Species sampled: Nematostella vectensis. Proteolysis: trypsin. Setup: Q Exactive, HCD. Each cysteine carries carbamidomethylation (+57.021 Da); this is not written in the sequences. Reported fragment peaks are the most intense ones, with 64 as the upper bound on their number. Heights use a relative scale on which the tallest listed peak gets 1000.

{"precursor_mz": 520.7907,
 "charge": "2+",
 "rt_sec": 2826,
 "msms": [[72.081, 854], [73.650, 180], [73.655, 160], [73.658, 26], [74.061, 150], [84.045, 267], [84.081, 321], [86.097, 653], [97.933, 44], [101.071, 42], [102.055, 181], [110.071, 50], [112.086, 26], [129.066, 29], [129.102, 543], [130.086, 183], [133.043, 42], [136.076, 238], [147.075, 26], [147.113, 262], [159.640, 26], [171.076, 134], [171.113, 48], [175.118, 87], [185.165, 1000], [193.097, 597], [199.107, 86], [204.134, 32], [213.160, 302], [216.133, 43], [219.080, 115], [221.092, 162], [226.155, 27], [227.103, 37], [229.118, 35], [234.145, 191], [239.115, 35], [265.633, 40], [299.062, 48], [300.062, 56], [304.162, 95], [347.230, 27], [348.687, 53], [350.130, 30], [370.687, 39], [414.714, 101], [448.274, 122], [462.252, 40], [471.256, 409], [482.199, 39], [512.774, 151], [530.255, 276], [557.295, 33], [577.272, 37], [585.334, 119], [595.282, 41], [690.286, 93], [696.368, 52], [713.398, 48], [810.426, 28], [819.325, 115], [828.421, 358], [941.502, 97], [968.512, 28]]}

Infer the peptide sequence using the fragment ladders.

At charge 2+, a precursor m/z of 520.7907 gives a neutral mass of 1039.567 Da.

The y series goes from the C-terminus, and its starting value is water plus a proton (19.018):
y1 147.113: +128.095 = K
y2 234.145: +87.032 = S
y3 347.230: +113.085 = L/I
y4 448.274: +101.044 = T
y5 585.334: +137.060 = H
y6 713.398: +128.064 = Q
y7 828.421: +115.023 = D
y8 941.502: +113.081 = L/I
Beyond the last y ion, up to the whole peptide (MH+): 99.07 = V

Peptide matched to the spectrum: VLDQHTLSK, computed mass 1039.566 Da. The masses do not tell L from I, so that choice is not read from the ladders.

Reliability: confident, 99%
Interpreted peaks:
a2: 185.165
immonium V: 72.081
immonium L/I: 86.097
y1-H2O: 129.102
y8++: 471.256
y7: 828.421
immonium K-NH3: 84.081
b2: 213.160
immonium Q-NH3: 84.045
y1: 147.113
y2: 234.145
y1-NH3: 130.086
immonium T: 74.061
y4: 448.274
y5: 585.334
y7++: 414.714
y8: 941.502
y6-NH3++: 348.687
y6-NH3: 696.368
immonium H: 110.071
y6: 713.398
y2-H2O: 216.133
immonium Q: 101.071
y8-H2O++: 462.252
int(DQHT): 482.199
int(LD): 229.118
int(HT): 239.115
y3: 347.230